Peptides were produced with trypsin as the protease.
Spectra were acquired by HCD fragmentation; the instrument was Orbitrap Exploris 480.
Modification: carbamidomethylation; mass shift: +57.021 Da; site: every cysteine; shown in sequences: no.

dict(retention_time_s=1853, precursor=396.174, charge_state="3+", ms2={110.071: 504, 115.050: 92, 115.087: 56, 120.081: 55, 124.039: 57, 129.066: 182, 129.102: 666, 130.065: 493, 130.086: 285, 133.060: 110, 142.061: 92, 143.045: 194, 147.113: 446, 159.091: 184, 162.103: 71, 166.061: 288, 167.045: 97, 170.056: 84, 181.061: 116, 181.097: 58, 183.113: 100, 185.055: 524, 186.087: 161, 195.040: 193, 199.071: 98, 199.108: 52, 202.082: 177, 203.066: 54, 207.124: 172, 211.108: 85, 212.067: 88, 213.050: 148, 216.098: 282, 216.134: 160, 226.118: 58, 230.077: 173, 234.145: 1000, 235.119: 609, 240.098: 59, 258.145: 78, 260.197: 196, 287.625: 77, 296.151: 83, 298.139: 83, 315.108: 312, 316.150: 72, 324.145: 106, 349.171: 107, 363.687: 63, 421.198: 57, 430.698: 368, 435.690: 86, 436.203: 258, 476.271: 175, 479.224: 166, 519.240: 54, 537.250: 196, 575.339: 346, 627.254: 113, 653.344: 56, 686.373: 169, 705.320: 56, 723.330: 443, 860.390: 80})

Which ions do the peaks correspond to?
y1 = 147.113; y2 = 234.145; y3 = 349.171; y4 = 436.203; y5 = 537.250; y6 = 723.330; y7 = 860.390; y7^2 = 430.698; y8^2 = 479.224; b2 = 230.077; y1-H2O = 129.102; y1-NH3 = 130.086; y2-H2O = 216.134; y5-H2O = 519.240; y6-H2O = 705.320; b2-H2O = 212.067; b2-NH3 = 213.050; a2 = 202.082; internal SD-H2O = 185.055; internal SD = 203.066; internal PH-CO = 207.124; internal PH = 235.119; internal HW-CO = 296.151; internal HW = 324.145; internal PHW = 421.198; immonium H = 110.071; immonium W = 159.091

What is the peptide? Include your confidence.
DNPHWTSDSK
Est. probability: 99%

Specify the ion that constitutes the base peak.
m/z 234.145 = y2; the last 2 residues (SK), charge 1+.